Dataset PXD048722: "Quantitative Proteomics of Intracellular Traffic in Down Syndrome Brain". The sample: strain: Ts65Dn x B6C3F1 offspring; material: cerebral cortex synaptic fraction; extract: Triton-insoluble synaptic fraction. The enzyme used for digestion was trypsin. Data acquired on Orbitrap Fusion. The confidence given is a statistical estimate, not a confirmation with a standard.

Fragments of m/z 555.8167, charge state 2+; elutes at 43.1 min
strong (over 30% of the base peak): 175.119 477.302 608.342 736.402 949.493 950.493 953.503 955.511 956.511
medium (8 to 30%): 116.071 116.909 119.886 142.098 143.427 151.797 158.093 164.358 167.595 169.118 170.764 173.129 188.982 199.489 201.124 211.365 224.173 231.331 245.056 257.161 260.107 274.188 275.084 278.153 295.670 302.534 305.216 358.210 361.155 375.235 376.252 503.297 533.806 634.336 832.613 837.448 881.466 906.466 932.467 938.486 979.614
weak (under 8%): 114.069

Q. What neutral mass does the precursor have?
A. Evaluating 2 × (m/z − 1.00728) gives 1109.619 Da.

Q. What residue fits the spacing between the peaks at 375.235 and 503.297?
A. Spacing 128.062 -> glutamine (Q), residue mass 128.059.

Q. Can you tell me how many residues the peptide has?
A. It contains 7 residues.

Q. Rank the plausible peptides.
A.
* [TMTpro]-ATMQTVR	confident

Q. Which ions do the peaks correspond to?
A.
158.093: y1-17
175.119: y1
257.161: y2-17
274.188: y2
305.216: tag ion
358.210: y3-17
361.155: internal TMQ
375.235: y3
376.252: b1
477.302: b2
503.297: y4
608.342: b3
634.336: y5
736.402: b4
837.448: b5

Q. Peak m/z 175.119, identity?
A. m/z 175.119 corresponds to y1, i.e. the last residue (R), charge 1+.